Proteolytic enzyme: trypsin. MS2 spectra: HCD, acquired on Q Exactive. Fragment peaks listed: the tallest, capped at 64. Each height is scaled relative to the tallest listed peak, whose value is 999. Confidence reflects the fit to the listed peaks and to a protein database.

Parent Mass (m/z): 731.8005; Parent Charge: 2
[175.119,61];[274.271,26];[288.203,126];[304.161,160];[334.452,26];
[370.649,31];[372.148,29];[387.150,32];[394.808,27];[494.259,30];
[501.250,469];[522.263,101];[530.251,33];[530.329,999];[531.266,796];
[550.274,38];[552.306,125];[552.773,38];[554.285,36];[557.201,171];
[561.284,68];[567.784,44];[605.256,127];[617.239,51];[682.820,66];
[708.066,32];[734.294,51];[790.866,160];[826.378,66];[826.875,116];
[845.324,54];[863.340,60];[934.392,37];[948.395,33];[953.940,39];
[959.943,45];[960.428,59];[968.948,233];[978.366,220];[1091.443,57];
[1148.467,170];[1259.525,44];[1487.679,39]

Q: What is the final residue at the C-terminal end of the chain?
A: Arginine (R)

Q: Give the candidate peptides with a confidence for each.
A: ADQGLDEEGEDER [secure]

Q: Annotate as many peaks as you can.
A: y_1 = 175.12; y_2 = 304.16; b_4 = 372.15; y_5 = 605.26; y_6 = 734.29; y_7-H2O = 845.32; y_7 = 863.34; y_8 = 978.37; y_9 = 1091.44; y_10 = 1148.47

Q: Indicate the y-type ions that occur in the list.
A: y1, y2, y5, y6, y7, y8, y9 and y10.

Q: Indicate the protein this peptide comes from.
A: Integrator complex subunit 1 (Ints1, F1M8D7), residues 2045 to 2057.

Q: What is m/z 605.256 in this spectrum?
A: The peak at m/z 605.256 is y_5: the last 5 residues (GEDER), charge 1+.

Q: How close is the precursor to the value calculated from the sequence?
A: Expected m/z 731.8001; deviation +0.6 ppm.